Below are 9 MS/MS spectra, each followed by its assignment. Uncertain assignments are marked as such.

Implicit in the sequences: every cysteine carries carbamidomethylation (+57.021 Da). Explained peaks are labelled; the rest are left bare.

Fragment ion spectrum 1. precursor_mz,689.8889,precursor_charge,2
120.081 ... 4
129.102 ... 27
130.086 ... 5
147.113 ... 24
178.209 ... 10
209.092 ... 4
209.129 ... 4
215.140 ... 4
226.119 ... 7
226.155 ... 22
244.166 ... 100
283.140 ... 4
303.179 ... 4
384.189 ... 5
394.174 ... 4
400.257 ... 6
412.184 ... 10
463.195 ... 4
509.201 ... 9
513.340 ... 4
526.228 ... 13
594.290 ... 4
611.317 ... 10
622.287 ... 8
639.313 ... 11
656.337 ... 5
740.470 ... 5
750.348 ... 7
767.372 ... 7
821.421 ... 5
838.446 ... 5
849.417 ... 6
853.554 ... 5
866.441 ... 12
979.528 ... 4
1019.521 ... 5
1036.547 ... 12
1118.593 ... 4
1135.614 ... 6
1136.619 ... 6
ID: no peptide assigned
Neutral mass: 1377.763 Da

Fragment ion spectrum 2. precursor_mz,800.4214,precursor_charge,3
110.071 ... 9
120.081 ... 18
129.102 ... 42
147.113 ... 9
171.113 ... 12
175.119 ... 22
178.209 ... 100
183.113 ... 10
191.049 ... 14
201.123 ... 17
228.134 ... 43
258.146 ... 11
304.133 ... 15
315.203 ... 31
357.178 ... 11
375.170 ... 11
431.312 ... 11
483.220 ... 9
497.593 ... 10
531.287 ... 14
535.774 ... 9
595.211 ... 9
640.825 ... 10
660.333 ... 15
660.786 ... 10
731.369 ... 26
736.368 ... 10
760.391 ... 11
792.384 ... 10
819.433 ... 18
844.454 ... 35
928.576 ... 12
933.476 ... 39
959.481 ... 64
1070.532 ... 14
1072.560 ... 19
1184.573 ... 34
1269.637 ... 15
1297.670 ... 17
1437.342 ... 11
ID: none found
Neutral mass: 2398.242 Da

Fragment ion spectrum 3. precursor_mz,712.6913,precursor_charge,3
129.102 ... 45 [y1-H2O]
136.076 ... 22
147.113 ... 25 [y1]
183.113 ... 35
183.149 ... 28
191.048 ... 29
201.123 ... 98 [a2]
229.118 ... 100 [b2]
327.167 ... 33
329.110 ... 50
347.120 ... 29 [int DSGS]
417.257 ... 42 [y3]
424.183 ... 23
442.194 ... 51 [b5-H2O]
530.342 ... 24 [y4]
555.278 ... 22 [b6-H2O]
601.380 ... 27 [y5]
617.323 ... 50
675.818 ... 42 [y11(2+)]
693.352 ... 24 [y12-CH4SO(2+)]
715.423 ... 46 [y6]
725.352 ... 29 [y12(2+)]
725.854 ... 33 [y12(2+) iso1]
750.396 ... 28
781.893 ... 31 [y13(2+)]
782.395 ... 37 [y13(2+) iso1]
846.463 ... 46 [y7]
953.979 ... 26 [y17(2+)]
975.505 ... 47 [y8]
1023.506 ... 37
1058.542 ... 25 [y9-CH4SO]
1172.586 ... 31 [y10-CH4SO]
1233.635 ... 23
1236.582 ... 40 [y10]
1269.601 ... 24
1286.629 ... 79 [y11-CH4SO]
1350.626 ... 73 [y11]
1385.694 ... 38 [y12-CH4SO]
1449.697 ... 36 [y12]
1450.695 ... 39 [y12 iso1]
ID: IDSGSILVNNM(+15.99)EMNAINRK isolated at M+1 - very high
Theoretical neutral mass: 2134.0511 Da
Neutral mass: 2135.052 Da (M+1 peak)

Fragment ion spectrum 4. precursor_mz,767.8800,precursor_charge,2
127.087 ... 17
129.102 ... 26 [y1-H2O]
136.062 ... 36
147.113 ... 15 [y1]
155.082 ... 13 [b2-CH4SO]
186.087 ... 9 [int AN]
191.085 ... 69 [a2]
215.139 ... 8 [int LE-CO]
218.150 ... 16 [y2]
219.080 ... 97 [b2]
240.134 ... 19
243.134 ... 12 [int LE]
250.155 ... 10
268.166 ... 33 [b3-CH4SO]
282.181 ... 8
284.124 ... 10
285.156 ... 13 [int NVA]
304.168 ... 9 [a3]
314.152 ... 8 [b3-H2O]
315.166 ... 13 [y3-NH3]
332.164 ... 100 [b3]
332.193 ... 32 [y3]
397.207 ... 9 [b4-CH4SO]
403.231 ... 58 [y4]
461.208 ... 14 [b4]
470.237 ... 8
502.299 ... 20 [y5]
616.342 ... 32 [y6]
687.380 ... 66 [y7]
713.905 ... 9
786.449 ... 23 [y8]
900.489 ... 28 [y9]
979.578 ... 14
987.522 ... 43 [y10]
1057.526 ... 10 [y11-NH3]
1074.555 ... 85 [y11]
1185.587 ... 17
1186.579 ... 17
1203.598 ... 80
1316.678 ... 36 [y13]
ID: M(+15.99)ALESSNVANVANAK - very high
Theoretical neutral mass: 1533.7457 Da
Neutral mass: 1533.745 Da

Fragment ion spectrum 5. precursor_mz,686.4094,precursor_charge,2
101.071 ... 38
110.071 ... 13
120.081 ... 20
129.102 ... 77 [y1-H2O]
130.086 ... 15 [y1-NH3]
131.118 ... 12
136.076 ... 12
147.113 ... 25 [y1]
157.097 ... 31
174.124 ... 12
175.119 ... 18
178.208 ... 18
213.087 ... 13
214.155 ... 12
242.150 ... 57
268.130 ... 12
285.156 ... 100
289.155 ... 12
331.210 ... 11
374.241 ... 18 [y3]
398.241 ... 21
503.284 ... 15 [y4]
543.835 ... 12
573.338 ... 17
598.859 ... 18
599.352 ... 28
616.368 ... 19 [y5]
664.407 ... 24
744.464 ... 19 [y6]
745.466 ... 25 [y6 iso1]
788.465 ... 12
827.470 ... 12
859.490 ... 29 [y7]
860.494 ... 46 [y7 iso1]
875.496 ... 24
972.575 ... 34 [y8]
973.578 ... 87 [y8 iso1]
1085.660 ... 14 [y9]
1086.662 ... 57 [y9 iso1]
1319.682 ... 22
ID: (+42.01)-LQ(+0.98)ILDKLENLK isolated at M+2 - high; else (+42.01)-LQILDKLENLK isolated at M+3 - very low
Theoretical neutral mass: 1368.7864 Da
Neutral mass: 1370.804 Da (M+2 peak)

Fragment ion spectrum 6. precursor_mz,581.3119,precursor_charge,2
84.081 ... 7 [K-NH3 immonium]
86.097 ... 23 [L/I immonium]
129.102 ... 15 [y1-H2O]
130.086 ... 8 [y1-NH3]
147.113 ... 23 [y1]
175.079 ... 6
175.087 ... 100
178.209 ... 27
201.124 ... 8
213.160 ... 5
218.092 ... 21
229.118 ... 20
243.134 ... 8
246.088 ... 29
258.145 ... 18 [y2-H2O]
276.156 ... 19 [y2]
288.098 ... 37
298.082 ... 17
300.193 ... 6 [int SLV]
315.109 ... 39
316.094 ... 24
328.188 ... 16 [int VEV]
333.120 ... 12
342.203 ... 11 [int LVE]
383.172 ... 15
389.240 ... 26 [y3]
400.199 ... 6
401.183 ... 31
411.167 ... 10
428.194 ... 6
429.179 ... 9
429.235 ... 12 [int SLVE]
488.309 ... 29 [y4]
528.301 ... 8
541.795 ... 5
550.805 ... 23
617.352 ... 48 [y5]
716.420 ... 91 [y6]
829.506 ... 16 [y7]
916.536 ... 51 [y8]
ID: (+42.01)-W(+15.99)SLVEVLEK isolated at M+1 - high
Theoretical neutral mass: 1159.6125 Da
Neutral mass: 1160.609 Da (M+1 peak)

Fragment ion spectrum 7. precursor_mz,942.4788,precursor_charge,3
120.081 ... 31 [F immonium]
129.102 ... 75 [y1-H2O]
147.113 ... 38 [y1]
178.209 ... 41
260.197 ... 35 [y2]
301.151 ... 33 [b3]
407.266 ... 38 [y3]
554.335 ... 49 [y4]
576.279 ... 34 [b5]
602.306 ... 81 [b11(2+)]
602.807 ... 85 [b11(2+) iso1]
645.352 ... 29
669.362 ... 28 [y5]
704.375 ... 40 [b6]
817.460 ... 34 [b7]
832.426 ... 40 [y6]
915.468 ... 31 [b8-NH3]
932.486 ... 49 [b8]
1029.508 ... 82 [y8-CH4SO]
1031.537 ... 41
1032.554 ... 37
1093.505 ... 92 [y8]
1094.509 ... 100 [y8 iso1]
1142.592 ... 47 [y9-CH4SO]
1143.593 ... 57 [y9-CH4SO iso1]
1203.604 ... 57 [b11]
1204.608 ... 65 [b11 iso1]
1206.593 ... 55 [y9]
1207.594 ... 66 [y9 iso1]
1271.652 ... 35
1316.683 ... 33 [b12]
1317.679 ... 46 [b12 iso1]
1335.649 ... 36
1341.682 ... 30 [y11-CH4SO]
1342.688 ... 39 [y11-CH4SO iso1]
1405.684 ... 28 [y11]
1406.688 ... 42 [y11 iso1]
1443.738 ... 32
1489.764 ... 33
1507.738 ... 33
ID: KGDQFKIDVGDITAQINM(+15.99)YDFFIK isolated at M+3 - high
Theoretical neutral mass: 2821.3997 Da
Neutral mass: 2824.415 Da (M+3 peak)

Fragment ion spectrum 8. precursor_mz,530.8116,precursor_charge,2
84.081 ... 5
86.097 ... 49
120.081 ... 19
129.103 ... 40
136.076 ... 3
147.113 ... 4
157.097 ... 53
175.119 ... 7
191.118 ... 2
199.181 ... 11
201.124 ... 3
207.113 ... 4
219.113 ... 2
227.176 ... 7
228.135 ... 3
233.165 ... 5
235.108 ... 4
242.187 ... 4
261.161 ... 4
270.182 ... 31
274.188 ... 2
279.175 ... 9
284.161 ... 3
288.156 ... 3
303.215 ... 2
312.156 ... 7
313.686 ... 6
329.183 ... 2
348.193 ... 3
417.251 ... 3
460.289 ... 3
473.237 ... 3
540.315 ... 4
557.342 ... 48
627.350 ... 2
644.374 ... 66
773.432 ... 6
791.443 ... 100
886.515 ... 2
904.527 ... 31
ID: not identified
Neutral mass: 1059.609 Da

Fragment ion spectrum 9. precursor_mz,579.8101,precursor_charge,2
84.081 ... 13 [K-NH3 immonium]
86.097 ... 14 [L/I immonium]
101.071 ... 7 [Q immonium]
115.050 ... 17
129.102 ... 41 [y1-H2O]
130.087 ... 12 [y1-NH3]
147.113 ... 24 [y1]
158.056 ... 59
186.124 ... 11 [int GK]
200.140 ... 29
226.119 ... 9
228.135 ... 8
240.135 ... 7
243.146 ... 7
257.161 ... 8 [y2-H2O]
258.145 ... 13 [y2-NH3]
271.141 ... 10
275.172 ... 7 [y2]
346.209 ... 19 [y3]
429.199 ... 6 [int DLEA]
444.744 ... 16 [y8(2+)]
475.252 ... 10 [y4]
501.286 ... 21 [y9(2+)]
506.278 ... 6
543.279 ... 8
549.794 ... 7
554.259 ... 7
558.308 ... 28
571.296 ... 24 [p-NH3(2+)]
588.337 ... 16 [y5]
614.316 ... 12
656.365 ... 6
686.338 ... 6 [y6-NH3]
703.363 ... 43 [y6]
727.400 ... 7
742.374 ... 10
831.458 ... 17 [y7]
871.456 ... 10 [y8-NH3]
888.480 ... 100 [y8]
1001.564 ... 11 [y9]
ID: (+42.01)-N(+0.98)IGKDLEAQK - low; else (+42.01)-NIGKDLEAQK isolated at M+1 - low
Neutral mass: 1157.606 Da

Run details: The sample is from Borreliella burgdorferi.